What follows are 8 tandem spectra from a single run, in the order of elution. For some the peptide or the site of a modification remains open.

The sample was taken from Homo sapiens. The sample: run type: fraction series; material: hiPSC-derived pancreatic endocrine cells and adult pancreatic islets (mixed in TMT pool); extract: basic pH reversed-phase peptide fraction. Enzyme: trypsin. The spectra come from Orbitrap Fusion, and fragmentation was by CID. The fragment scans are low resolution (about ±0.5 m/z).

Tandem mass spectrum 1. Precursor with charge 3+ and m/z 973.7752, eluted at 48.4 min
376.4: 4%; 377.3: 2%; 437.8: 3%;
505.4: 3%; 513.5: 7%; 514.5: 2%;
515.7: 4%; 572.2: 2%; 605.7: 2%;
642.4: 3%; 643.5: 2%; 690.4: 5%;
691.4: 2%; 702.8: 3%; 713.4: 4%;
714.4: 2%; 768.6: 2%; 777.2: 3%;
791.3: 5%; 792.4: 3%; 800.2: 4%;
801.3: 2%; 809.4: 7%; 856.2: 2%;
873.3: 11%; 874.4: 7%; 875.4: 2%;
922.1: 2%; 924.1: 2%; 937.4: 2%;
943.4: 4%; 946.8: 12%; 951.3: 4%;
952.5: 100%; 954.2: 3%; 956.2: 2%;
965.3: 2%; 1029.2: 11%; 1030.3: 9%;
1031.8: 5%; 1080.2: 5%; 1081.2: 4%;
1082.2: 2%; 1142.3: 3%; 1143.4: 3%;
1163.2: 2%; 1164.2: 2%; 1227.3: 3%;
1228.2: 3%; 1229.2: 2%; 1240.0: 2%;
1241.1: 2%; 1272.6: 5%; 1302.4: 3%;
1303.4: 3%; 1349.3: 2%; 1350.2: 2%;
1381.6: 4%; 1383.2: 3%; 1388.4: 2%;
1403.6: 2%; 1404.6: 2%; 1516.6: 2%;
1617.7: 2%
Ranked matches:
- [TMT6plex]-FQGQTC[Carbamidomethyl]EM[Oxidation]C[Carbamidomethyl]Q[Deamidated]TC[Carbamidomethyl]LGVC[Carbamidomethyl]AEHK[TMT6plex] - 45%
- [TMT6plex]-FQGQ[Deamidated]TC[Carbamidomethyl]EM[Oxidation]C[Carbamidomethyl]QTC[Carbamidomethyl]LGVC[Carbamidomethyl]AEHK[TMT6plex] - 30%
- [TMT6plex]-FQGQTC[Carbamidomethyl]EM[Oxidation]C[Carbamidomethyl]QTC[Carbamidomethyl]LGVC[Carbamidomethyl]AEHK[TMT6plex] isolated at M+1 - 10%
Fragment ions (top candidate): 376.4 y1+, 505.4 b2+, 642.4 y3+, 690.4 b4+, 691.4 b4+ M+1, 713.4 y4+, 714.4 y4+ M+1, 791.3 b5+, 792.4 b5+ M+1, 809.4 b11++, 873.3 y5+, 874.4 y5+ M+1, 951.3 b6+, 1029.2 y7+, 1080.2 b7+, 1081.2 b7+ M+1, 1142.3 y8+, 1227.3 b8+, 1302.4 y9+, 1403.6 y10+, 1404.6 y10+ M+1, 1516.6 b10+

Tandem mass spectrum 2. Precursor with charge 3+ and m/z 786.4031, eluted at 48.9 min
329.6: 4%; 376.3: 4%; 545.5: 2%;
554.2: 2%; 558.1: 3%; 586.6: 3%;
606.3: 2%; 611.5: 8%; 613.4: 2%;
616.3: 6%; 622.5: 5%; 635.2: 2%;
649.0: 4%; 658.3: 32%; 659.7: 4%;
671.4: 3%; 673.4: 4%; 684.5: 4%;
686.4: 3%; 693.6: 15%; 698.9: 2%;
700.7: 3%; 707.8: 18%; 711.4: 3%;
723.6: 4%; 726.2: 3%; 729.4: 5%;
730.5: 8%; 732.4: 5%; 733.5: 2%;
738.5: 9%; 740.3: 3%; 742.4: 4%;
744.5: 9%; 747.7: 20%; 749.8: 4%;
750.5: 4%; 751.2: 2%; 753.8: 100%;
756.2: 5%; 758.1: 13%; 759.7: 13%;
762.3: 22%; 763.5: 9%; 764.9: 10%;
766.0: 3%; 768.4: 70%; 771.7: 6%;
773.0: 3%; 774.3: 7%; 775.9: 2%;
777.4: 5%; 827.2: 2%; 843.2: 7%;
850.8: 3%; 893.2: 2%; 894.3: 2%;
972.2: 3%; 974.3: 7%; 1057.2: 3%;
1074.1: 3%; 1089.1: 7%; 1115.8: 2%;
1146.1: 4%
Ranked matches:
- [TMT6plex]-AEDAPNFDGPAAEGQPGQK[TMT6plex] - 75%
Fragment ions: 376.3 y1+, 606.3 y10++, 658.3 y4+, 693.6 b12++, 758.1 b13++, 768.4 y5-H2O+, 827.2 b6+, 843.2 y6+, 972.2 y7+, 974.3 b7+

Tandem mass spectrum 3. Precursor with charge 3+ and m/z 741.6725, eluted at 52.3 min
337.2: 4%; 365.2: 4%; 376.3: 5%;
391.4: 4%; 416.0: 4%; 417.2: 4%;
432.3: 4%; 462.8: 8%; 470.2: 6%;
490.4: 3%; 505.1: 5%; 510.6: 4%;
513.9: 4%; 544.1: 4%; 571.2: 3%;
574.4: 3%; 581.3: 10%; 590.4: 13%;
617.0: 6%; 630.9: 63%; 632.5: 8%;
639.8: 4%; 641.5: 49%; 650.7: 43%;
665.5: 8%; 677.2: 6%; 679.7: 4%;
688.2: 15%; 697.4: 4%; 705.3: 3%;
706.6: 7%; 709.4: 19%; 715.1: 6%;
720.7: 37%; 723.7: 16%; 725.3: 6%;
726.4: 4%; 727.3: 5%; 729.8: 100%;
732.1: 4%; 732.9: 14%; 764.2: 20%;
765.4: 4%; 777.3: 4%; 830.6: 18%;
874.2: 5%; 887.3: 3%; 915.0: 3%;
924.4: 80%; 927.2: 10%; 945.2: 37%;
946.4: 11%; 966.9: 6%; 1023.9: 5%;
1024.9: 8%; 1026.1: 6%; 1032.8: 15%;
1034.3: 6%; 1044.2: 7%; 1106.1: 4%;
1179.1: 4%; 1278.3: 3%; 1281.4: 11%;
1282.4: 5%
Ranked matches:
- [TMT6plex]-C[Carbamidomethyl]N[Deamidated]C[Carbamidomethyl]VC[Carbamidomethyl]PGTVDTPSLQER - 99%
Modifications: a TMT 6/10/11-plex tag on the N-terminus, carbamidomethylation on C1, deamidation on N2, carbamidomethylation on C3 and carbamidomethylation on C5
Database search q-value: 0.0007
Fragment ions: 432.3 y3+, 462.8 b5++, 581.3 b8-H2O++, 590.4 b8++, 630.9 b9-H2O++, 632.5 y5+, 639.8 b9++, 641.5 y12-H2O++, 650.7 y12++, 665.5 b3+, 697.4 b10++, 764.2 b4+, 765.4 b4+ M+1, 830.6 y7+, 924.4 b5+, 945.2 y8+, 946.4 y8+ M+1

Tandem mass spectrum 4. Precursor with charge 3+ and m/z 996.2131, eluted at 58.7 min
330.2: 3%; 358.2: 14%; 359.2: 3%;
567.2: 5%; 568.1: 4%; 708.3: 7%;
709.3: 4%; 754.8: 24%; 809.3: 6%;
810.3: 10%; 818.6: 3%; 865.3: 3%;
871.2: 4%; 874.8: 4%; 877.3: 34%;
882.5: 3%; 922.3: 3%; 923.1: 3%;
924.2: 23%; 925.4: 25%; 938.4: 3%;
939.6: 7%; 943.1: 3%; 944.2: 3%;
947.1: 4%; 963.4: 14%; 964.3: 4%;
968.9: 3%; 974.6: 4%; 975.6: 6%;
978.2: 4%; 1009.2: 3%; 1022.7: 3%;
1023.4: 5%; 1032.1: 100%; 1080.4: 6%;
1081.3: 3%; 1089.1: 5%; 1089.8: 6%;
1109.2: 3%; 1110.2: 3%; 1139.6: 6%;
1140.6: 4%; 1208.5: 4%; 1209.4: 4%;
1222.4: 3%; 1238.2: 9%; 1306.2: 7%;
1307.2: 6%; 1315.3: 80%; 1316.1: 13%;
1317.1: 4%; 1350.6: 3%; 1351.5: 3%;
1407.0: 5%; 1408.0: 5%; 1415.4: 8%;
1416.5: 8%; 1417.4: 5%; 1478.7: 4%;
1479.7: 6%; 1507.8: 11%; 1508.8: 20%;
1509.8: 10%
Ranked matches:
- [TMT6plex]-QPGPVTN[Deamidated]GQLQQPTTGAASGGYIK[TMT6plex]R isolated at M+1 - 80%
- [TMT6plex]-QPGPVTNGQ[Deamidated]LQQPTTGAASGGYIK[TMT6plex]R isolated at M+1 - 5%
Fragment ions (top candidate): 330.2 a1+, 358.2 b1+, 359.2 b1+ M+1, 708.3 b5+, 754.8 y13++, 818.6 y14++, 865.3 y5+, 882.5 y15++, 924.2 b7+, 963.4 b8-H2O+, 1089.1 y19++, 1139.6 y20++, 1208.5 y10+, 1209.4 y10+ M+1, 1222.4 b10+, 1350.6 b11+, 1351.5 b11+ M+1, 1478.7 b12+, 1507.8 y13+

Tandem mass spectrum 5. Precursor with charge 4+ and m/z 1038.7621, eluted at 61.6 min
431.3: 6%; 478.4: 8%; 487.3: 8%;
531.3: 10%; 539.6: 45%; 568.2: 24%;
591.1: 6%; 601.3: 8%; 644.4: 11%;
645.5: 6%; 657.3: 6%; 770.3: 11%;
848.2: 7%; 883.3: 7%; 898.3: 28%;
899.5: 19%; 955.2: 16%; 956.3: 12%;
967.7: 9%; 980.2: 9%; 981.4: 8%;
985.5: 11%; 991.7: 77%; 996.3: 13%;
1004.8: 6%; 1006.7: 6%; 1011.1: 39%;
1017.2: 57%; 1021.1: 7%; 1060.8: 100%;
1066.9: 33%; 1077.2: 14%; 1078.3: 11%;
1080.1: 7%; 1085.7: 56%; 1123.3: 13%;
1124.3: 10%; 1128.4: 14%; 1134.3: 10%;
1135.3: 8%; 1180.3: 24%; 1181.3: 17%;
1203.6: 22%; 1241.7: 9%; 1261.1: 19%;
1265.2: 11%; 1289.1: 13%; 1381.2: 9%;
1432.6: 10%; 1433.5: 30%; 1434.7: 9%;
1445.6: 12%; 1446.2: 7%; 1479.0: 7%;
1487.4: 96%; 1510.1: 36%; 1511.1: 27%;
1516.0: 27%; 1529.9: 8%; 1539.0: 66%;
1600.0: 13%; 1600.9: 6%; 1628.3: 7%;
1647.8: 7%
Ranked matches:
- [TMT6plex]-AGEP[Oxidation]GLQGPAGPP[Oxidation]GEK[TMT6plex]GEP[Oxidation]GDDGPSGAEGPPGPQGLAGQR - 60%
Fragment ions: 487.3 b3+, 601.3 y6+, 657.3 b5+, 770.3 b6+, 883.3 y9+, 898.3 b7+, 899.5 b7+ M+1, 955.2 b8+, 956.3 b8+ M+1, 967.7 b16++, 980.2 y10+, 991.7 y29+++, 996.3 b17++, 1017.2 y22++, 1060.8 b18++, 1077.2 y11+, 1078.3 y11+ M+1, 1085.7 y33+++, 1123.3 b10+, 1124.3 b10+ M+1, 1134.3 y12+, 1135.3 y12+ M+1, 1180.3 b11+, 1181.3 b11+ M+1, 1261.1 b22++, 1289.1 b23++, 1381.2 b25++ or y27++, 1445.6 b27++, 1510.1 b28++

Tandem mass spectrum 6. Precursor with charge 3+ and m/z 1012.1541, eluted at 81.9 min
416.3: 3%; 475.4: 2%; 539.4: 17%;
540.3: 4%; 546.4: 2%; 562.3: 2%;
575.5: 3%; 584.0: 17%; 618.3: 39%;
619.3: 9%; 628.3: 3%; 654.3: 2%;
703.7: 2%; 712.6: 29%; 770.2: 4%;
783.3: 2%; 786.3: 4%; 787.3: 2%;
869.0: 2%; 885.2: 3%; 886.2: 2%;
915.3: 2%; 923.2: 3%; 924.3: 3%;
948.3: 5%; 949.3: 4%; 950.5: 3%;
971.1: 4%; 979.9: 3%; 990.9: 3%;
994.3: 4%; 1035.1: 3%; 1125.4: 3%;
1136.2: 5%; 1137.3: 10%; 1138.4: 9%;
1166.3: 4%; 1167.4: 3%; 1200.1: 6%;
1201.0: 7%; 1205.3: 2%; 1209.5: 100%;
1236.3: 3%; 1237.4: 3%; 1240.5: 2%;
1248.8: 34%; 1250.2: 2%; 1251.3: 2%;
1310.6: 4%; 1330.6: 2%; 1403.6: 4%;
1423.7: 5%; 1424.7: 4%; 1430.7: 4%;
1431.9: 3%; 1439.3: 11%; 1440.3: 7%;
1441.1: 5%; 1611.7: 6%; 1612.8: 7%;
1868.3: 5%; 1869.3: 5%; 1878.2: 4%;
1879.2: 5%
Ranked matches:
- [TMT6plex]-GESDPAYQQYQDAAN[Deamidated]NLREDYK[TMT6plex] - 80%
- [TMT6plex]-GESDPAYQQYQDAANN[Deamidated]LREDYK[TMT6plex] - 15%
Fragment ions (top candidate): 416.3 b2+, 539.4 y2+, 540.3 y2+ M+1, 584.0 y7++, 618.3 b4+, 619.3 b4+ M+1, 654.3 y3+, 712.6 y10++, 770.2 y11++, 783.3 y4+, 786.3 b6+, 787.3 b6+ M+1, 1209.5 y18++, 1248.8 b20++, 1423.7 y10+, 1424.7 y10+ M+1, 1611.7 b12+, 1612.8 b12+ M+1

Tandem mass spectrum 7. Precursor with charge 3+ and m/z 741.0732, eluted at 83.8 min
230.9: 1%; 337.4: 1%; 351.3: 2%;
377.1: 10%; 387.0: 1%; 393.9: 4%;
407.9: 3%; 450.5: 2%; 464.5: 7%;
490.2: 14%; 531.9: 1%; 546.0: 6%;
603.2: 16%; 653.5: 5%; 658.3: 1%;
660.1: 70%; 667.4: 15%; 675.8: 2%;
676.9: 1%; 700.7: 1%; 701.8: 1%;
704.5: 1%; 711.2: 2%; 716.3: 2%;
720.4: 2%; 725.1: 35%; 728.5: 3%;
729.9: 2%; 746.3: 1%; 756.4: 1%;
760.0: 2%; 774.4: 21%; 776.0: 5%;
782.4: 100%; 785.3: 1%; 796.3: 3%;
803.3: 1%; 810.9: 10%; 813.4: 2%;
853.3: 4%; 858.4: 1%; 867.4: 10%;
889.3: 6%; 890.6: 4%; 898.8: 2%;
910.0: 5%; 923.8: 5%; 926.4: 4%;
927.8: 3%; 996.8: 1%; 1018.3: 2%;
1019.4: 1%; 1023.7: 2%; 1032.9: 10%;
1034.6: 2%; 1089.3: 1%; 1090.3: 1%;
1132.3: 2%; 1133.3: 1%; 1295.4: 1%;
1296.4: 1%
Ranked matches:
- [TMT6plex]-RGPC[Carbamidomethyl]IIYNEDN[Deamidated]GIIK[TMT6plex] - 40%
- [TMT6plex]-RGPC[Carbamidomethyl]IIYN[Deamidated]EDNGIIK[TMT6plex] - 40%
- [TMT6plex]-R[Deamidated]GPC[Carbamidomethyl]IIYNEDNGIIK[TMT6plex] - 5%
Fragment ions (top candidate): 774.4 y5+, 796.3 b5-NH3+, 810.9 b12++, 813.4 b5+, 867.4 b13++, 889.3 y6+, 923.8 b14++, 926.4 b6+

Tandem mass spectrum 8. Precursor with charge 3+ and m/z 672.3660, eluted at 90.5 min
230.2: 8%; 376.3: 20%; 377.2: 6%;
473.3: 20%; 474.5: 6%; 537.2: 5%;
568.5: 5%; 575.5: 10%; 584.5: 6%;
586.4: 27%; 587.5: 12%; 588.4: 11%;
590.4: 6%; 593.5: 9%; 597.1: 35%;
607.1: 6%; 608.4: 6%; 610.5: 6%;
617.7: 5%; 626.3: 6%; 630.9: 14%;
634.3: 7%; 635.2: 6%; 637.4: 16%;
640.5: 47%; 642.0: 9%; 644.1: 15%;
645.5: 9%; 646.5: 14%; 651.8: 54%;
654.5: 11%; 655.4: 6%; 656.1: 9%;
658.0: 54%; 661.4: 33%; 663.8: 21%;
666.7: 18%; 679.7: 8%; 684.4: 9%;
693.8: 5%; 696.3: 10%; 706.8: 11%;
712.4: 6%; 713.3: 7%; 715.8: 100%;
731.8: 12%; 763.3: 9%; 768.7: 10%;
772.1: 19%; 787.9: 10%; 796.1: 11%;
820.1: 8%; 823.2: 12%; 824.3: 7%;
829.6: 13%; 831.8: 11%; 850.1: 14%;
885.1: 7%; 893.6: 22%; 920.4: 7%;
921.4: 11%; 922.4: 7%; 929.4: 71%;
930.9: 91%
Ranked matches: not identified